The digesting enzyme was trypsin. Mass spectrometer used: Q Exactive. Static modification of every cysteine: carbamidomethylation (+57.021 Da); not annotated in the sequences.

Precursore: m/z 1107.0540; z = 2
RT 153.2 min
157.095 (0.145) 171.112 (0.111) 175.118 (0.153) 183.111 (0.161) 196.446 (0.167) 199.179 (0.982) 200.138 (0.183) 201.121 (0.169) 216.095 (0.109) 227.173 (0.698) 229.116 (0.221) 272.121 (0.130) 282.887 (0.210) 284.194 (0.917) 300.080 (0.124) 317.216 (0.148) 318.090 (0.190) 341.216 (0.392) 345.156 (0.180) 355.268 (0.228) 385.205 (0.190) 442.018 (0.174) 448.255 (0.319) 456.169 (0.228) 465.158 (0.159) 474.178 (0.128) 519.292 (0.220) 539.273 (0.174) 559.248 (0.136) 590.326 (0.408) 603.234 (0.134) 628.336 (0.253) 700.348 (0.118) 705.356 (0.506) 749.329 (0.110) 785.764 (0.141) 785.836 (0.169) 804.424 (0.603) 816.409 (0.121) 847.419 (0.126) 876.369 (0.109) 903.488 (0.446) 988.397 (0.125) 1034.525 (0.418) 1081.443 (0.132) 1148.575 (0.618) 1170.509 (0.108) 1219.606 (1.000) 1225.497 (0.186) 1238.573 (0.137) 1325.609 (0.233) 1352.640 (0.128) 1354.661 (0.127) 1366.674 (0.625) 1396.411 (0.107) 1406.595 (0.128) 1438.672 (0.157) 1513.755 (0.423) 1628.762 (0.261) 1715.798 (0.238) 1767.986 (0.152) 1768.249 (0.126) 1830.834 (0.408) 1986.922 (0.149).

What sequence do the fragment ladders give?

For the precursor at m/z 1107.0540 in charge state 2+, the neutral mass is 2212.093 Da.

y fragments, read from the C-terminus, starting with one water and one proton (19.018):
y? 317.216: +298.198 = an unread stretch
y? 448.255: +131.039 = M
y? 519.292: +71.037 = A
y? 590.326: +71.034 = A
y? 705.356: +115.030 = D
y? 804.424: +99.068 = V
y? 903.488: +99.064 = V
y? 1034.525: +131.037 = M
y? 1148.575: +114.050 = N
y? 1219.606: +71.031 = A
y? 1366.674: +147.068 = F
y? 1513.755: +147.081 = F
y? 1628.762: +115.007 = D
y? 1715.798: +87.036 = S
y? 1830.834: +115.036 = D
y? 1986.922: +156.088 = possibly R, or G + V (order not shown)
The whole peptide (MH+) lies 226.18 above the last y ion, matching possibly L/I + L/I

b series, read from the N-terminus, starting from a proton (1.007):
b2 227.173: +226.166 = possibly L/I + L/I
b3 284.194: +57.021 = G
b? 700.348: +416.154 = an unread stretch
b? 847.419: +147.071 = F

The complement of y 1830.834 lies 99.08 from b 284.194: V

Combined: [gap 226.166]GVDSDFFANMVVDAAM[gap 298.198]. These steps give only the mass of each gap.

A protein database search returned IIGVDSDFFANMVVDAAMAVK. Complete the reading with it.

226.166 Da is II, whose residues add up to 226.168.
298.198 Da is AVK, whose residues add up to 298.200.
Whole peptide: calculated 2212.091 Da, measured 2212.093.

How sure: 99%
Matched peaks:
mz,ion
157.095,GV internal
171.112,IG internal
199.179,a2
227.173,b2
272.121,GVD internal
284.194,b3
300.080,DSD-H2O internal
317.216,y3
318.090,DSD internal
345.156,NMV internal
385.205,IGVD internal
448.255,y4
465.158,DSDF internal
519.292,y5
590.326,y6
700.348,b7
705.356,y7
804.424,y8
847.419,b8
903.488,y9
1034.525,y10
1148.575,y11
1219.606,y12
1366.674,y13
1513.755,y14
1628.762,y15
1715.798,y16
1830.834,y17
1986.922,y19